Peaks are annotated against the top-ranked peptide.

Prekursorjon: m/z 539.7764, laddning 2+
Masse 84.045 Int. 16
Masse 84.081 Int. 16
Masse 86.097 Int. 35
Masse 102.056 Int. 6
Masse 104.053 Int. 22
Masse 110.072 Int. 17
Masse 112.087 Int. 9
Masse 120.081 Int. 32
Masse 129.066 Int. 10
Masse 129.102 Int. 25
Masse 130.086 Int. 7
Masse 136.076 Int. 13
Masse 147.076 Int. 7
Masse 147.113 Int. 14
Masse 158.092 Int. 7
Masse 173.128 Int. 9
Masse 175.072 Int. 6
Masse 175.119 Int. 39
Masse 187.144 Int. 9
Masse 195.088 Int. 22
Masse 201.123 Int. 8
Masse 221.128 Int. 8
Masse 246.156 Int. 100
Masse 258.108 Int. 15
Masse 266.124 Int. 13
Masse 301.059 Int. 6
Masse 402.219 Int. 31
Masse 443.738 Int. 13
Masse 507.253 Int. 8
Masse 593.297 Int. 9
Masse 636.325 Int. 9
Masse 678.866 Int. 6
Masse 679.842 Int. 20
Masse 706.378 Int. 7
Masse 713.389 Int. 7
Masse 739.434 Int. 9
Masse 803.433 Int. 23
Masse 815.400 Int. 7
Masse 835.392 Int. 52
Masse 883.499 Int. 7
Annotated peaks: {"84.045": "E-H2O immonium", "84.081": "K-NH3 immonium", "86.097": "L/I immonium", "102.056": "E immonium", "104.053": "M immonium", "129.102": "y1-H2O", "130.086": "y1-NH3", "147.076": "a2", "147.113": "y1", "175.072": "b2", "258.108": "b3-H2O", "402.219": "y7²⁺", "443.738": "y8-H2O²⁺", "593.297": "y5", "706.378": "y6", "739.434": "y7-CH4SO", "803.433": "y7"}
Interpretation: SSTPIEM(ox)AVK
Assignment confidence: 99%
Mods: oxidation on M7 | Molecular formula: C45H79N11O17S | Monoisotopic mass: 1077.5376 Da | Error: +0.6 ppm | Matched intensity: 38% | Backbone bonds with an ion: 5 of 9 | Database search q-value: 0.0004 | Species: Homo sapiens | Measured neutral mass: 1077.538 Da | Order taken from the database: E6-V9

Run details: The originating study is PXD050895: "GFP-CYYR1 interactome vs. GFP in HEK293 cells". The biological source of the sample is Homo sapiens. Experimental condition: strain: HEK293; material: cell lysate; extract: GFP-Trap affinity pull-down. Digested with trypsin. Setup: Q Exactive HF-X, HCD.